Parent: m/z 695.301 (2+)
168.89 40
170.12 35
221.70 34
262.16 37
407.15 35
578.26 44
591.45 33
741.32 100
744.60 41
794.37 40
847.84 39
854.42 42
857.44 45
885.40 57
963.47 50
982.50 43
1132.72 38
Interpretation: YDQEIYGGSDSR, probability 0.90
PTMs: none | Monoisotopic mass: 1388.5844 Da | Share of listed intensity explained: 34% | Source protein: Splicing factor 3B subunit 1 (Sf3b1, Q99NB9) | Residues: 39-50 | Organism: Mus musculus | Specificity: one end was not made by the enzyme | Order not fixed by the main ion series: Y1-Q3, G7-D10, S11-R12
Peak assignments: 741.32 (y7), 578.26 (y6), 854.42 (y8), 262.16 (y2), 407.15 (b3)

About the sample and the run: This one is from Mus musculus. Enzyme used for proteolysis: trypsin. The peptide ions were fragmented by HCD; the mass spectrometer was Orbitrap Exploris 480.